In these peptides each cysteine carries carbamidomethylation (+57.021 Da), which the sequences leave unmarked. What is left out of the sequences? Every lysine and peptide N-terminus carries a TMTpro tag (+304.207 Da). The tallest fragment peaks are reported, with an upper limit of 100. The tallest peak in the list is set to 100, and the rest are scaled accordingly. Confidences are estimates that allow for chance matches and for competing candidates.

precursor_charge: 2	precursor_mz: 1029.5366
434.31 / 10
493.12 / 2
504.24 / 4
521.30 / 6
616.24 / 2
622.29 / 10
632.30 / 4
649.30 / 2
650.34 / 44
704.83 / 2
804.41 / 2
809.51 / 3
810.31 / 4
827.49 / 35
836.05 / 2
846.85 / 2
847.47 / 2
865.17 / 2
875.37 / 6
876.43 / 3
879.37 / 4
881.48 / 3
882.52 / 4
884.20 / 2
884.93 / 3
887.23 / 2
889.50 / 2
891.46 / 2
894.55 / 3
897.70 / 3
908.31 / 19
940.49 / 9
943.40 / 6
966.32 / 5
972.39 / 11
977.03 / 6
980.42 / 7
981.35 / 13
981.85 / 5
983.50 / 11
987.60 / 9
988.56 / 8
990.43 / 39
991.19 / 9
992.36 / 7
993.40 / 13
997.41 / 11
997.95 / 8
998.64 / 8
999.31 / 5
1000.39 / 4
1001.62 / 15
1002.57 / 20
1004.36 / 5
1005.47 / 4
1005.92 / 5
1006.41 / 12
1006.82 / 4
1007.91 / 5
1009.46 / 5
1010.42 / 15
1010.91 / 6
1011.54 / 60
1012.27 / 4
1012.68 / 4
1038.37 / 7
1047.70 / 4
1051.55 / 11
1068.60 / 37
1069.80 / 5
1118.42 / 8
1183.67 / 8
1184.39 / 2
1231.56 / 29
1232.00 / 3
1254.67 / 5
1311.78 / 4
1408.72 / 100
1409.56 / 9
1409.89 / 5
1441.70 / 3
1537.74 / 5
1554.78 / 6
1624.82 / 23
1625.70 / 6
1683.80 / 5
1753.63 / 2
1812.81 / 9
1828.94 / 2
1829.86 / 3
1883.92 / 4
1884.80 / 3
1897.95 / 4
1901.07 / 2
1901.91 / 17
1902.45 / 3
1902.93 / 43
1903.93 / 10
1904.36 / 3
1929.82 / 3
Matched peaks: y13 (1408.72); b3 (650.34); b7 (990.43); y9 (1068.60); y7 (827.49); b9 (1231.56); y15 (1624.82); y9-NH3 (1051.55); b7-H2O (972.39); a3 (622.29); b1 (434.31); y13 M+1 (1409.56); b14 (1812.81); y8 (940.49); y10 (1183.67); b8 (1118.42); b6 (875.37); y15 M+1 (1625.70); b2 (521.30); b12 (1554.78); y11 (1254.67); y9 M+1 (1069.80); b13 (1683.80); b3-H2O (632.30); b15 (1883.92); y4 (504.24); b6 M+1 (876.43); b15 M+1 (1884.80); b11 (1441.70); y7-H2O (809.51); b5 (804.41); a6 (847.47); y13²⁺ (704.83)
Candidate: ESEPGADQLPLIEEAR 0.99
Formula: C82[13C]7H145N21[15N]2O32
Calculated monoisotopic mass: 2057.0602 Da
Error: -0.7 ppm
Explained intensity: 48%
Bond coverage: 13 of 15
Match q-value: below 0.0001
Order not shown by the fragments: P4-G5, P10-L11

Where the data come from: The sample is from Streptomyces formicae. Experimental condition: material: whole-cell biomass; medium: SFM agar; time: 5 days growth. The protein sample was treated with trypsin for digestion. Recorded with CID fragmentation (instrument: Orbitrap Eclipse). Fragment m/z values are accurate only to about 0.5.